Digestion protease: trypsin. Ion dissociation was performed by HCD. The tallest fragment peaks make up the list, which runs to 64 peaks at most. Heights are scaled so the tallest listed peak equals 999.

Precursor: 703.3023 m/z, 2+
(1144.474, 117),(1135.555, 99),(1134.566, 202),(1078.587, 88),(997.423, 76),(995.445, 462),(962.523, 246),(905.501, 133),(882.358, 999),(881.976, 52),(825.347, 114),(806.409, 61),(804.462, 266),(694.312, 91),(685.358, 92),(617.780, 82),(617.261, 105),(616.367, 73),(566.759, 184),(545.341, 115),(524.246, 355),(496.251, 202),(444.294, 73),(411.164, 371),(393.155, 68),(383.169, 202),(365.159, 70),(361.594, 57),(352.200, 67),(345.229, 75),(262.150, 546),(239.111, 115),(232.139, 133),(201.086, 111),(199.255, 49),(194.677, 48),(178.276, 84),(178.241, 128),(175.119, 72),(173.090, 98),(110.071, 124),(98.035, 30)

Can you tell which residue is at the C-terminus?
Arginine (R)

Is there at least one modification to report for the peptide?
Negative.

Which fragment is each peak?
b9 (882.358) | y2 (262.150) | y9 (995.445) | b4 (411.164) | b5 (524.246) | a4 (383.169) | a5 (496.251) | y10 2+ (566.759) | immonium H (110.071) | b11 (1144.474) | y7 (825.347) | y1 (175.119) | b4-H2O (393.155) | internal THL (352.200)

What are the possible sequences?
GDTHLGGEDFDSR
Match confidence: 99%
Could also be: n/a